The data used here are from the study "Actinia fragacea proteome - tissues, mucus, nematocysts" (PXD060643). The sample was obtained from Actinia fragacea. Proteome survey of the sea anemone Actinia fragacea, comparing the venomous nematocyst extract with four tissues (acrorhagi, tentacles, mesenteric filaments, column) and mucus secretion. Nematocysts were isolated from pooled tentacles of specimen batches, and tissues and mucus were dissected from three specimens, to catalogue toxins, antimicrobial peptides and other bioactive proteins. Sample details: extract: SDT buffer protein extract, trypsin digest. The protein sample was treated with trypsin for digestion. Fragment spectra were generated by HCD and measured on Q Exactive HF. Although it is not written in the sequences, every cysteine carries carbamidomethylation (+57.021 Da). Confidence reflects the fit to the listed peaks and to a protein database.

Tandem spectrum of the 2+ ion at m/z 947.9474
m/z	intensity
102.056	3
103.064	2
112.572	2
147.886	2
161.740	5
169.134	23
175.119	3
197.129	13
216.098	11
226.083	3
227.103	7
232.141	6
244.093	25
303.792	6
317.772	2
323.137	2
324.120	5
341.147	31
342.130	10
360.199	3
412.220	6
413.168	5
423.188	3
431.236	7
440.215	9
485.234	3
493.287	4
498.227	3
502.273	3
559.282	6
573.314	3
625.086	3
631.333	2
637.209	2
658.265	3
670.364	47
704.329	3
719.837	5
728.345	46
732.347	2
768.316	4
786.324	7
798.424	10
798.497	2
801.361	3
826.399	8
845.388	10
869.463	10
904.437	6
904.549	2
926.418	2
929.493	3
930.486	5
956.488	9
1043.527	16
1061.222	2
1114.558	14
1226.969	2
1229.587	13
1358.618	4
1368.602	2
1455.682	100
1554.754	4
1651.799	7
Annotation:
- 175.12: y1
- 232.14: y2
- 360.20: y3
- 431.24: y4
- 502.27: y5
- 573.31: y6
- 670.36: y7
- 798.42: y8
- 869.46: y9
- 956.49: y10
- 1043.53: y11
- 1114.56: y12
- 1229.59: y13
- 1358.62: y14
- 1455.68: y15
- 728.35: y15 2+
- 1554.75: y16
- 1651.80: y17
- 826.40: y17 2+
- 244.09: b2
- 341.15: b3
- 440.22: b4
- 719.84: y15-NH3 2+
- 226.08: b2-H2O
- 323.14: b3-H2O
- 324.12: b3-NH3
- 423.19: b4-NH3
- 216.10: a2
- 412.22: a4
- 169.13: internal PV-CO
- 197.13: internal PV
- 227.10: internal EP
- 342.13: internal PED
- 413.17: internal PEDA
- 102.06: imm. E
Sequences that fit:
1) NEPVPEDASSAQPAAAQGR (prob. 0.99)
Modifications: none; Theoretical neutral mass: 1893.8817 Da; Precursor error: -0.8 ppm; Matched intensity: 82%; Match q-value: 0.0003; Observed mass: 1893.880 Da; Specificity: one end was not made by the enzyme; Stretches of unproven order: N1-E2